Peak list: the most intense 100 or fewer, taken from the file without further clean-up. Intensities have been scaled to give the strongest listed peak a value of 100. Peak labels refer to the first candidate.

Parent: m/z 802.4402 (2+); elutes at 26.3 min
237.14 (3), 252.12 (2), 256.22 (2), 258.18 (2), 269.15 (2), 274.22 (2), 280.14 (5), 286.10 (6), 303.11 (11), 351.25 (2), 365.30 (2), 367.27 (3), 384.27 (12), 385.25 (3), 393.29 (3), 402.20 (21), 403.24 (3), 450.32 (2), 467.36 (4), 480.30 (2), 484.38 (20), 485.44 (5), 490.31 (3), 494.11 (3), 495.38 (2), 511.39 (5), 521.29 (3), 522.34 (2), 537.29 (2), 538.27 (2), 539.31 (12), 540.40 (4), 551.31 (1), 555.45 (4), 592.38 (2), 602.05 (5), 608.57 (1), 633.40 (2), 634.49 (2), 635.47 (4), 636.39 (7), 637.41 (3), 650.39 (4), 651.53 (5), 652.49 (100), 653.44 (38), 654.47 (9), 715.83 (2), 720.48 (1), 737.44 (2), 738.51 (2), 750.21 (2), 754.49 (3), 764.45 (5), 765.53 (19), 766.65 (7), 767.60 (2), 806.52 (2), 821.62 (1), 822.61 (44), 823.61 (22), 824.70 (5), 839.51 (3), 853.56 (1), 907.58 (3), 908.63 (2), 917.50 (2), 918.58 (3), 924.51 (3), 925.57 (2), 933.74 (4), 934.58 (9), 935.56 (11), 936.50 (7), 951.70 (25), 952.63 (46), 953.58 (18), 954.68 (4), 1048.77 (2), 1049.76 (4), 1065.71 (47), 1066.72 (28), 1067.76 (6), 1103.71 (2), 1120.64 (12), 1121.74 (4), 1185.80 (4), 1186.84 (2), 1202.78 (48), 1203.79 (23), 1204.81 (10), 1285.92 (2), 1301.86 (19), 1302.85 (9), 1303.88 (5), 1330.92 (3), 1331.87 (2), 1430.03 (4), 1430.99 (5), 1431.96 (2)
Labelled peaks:
y2 +VR: 274.22
y4 +PI: 484.38
y5 +A: 555.45
y6 +P: 652.49
y7 +L: 765.53
y8 +G: 822.61
y9 +E: 951.70
y10 +N: 1065.71
y11 +H: 1202.78
y11(2+): 602.05
y12 +V: 1301.86
y12(2+): 651.53
b2 +C[Propionamide]K: 303.11
b3 +V: 402.20
b4 +H: 539.31
b7 +NEG: 839.51
b8 +L: 952.63
b10 +PA: 1120.64
b12 +PI: 1330.92
y6-H2O: 634.49
y11-NH3: 1185.80
b2-NH3: 286.10
b3-H2O: 384.27
b4-H2O: 521.29
b5-NH3: 636.39
b6-H2O: 764.45
b8-NH3: 935.56
b10-NH3: 1103.71
a4: 511.39
a6: 754.49
a8: 924.51
b8-H2O or y9-NH3: 934.58
b3 M+1: 403.24
y4 M+1: 485.44
b4 M+1: 540.40
b5-NH3 M+1: 637.41
y7 M+1: 766.65
y8 M+1: 823.61
b8-NH3 M+1: 936.50
b8 M+1: 953.58
y10 M+1: 1066.72
b10 M+1: 1121.74
y11-NH3 M+1: 1186.84
y11 M+1: 1203.79
y12 M+1: 1302.85
b12 M+1: 1331.87
Best hit: C[Propionamide]KVHNEGLPAPIVR (prob. 0.70) / another sequence or form (prob. 0.30)

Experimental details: Taxon: Ovis aries. The study examines how chronic oral bisphenol S exposure (0 or 50 µg/kg/day) affects the granulosa cell proteome of ewes on restricted or well-fed diets, in a 2x2 design with 4 pooled biological replicates per group. Sample conditions: strain: Ile-de-France; material: granulosa cells from preovulatory follicles; fraction: gel band 2. Protein digestion was performed with trypsin. The measurements were made on LTQ Orbitrap Velos. Fragments were measured at unit resolution, so match them within 0.5 m/z.